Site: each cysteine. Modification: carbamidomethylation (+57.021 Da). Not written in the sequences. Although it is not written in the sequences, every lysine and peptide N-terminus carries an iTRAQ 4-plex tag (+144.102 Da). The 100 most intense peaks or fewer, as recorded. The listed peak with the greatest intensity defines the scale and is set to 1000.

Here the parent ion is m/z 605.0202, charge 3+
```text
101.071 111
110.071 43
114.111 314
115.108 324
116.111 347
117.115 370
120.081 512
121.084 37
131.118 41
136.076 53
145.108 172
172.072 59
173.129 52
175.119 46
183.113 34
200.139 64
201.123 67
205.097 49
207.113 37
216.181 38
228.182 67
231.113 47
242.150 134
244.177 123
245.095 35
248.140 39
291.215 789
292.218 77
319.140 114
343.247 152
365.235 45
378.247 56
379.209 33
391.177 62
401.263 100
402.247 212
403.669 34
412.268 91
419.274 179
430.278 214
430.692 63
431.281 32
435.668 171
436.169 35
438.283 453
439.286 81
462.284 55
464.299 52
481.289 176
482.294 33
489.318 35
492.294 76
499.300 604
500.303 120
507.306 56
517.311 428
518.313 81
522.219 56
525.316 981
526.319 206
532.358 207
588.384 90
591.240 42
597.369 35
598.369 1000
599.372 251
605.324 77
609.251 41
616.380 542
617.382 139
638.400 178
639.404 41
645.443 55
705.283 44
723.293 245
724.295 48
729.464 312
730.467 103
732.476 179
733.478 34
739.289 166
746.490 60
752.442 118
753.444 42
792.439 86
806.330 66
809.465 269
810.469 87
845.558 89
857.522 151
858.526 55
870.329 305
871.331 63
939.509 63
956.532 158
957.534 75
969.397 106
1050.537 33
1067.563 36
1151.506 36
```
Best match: VVSSVLQFGNISFK 0.99
Formula: C79[13C]6H137N19[15N]2O22
Calculated mass: 1812.0389 Da
Precursor mass error: -0.1 ppm
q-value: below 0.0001
Source protein: Myosin-10 (Myh10, Q61879)
Taxon: Mus musculus
Observed mass: 1812.039 Da
Order not shown by the fragments: none
Peak annotations: y1 at 291.215, y2 at 438.283, y3 at 525.316, y4 at 638.400, y5 at 752.442, y6 at 809.465, y7 at 956.532, b1 at 244.177, b2 at 343.247, b3 at 430.278, b4 at 517.311, b5 at 616.380, b6 at 729.464, b7 at 857.522, y3-H2O at 507.306, y6-NH3 at 792.439, y7-NH3 at 939.509, y8-NH3 at 1067.563, b3-H2O at 412.268, b4-H2O at 499.300, b5-H2O at 598.369, a1 at 216.181, a4 at 489.318, a5 at 588.384, int(GN) at 172.072, int(IS-CO) at 173.129, int(IS-H2O) at 183.113, int(IS) at 201.123, int(FG) at 205.097, int(LQ) at 242.150, int(FGN) at 319.140, Q immonium at 101.071, F immonium at 120.081, whole tag at 145.108, reporter at 114.111, reporter at 115.108, reporter at 116.111, reporter at 117.115, F immonium isotope at 121.084, y1 isotope at 292.218, b3 isotope at 431.281, y2 isotope at 439.286, b4-H2O isotope at 500.303, b4 isotope at 518.313, y3 isotope at 526.319, b5-H2O isotope at 599.372, b5 isotope at 617.382, y4 isotope at 639.404, b6 isotope at 730.467, y5 isotope at 753.444, y6 isotope at 810.469, b7 isotope at 858.526, y7 isotope at 957.534

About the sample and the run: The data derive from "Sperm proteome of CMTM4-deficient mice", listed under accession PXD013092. The origin of the sample is Mus musculus. Sample details: material: sperm; itraq mix: Cmtm4 knockout and wild type. Digestion protease: trypsin. The instrument used was Q Exactive.